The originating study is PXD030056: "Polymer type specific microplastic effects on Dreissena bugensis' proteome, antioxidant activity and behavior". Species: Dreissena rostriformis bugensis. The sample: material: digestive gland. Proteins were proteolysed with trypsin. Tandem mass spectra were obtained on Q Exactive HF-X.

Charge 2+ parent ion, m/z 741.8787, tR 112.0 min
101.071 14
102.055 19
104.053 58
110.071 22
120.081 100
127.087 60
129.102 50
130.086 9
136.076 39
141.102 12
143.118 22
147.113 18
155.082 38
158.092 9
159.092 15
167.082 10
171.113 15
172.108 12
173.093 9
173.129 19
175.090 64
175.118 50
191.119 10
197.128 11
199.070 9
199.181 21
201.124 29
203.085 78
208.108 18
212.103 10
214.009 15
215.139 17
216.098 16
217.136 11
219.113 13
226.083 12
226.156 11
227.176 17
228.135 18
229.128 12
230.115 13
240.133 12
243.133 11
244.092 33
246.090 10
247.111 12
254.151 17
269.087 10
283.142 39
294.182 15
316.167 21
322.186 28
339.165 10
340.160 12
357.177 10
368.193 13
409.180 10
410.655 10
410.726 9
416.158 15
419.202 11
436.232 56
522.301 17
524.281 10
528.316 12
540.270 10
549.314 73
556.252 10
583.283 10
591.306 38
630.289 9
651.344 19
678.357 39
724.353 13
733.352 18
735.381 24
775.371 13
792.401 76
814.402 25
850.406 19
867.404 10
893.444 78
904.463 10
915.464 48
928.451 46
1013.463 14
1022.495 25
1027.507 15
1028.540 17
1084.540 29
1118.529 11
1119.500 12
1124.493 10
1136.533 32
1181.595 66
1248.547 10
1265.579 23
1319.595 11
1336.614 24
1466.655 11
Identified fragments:
175.118: y1+ +R
522.301: y4+ +FTV
651.344: y5+ +E
814.402: y6+ +Y
928.451: y7+ +N
1027.507: y8+ +V
1084.540: y9+ +G
1181.595: y10+ +P
591.306: y10++
171.113: b2+ +GL
158.092: y1-NH3+
143.118: a2+
733.352: prec-NH3++
254.151: int(PGV)
368.193: int(PGVN)
102.055: imm. E
104.053: imm. M
120.081: imm. F
136.076: imm. Y
Best match: GLMPGVNYEFTVR [very likely, 90%]
Theoretical neutral mass: 1481.7337 Da | Precursor error: +6.2 ppm | Intensity explained: 27% | Cleavages seen: 9 of 12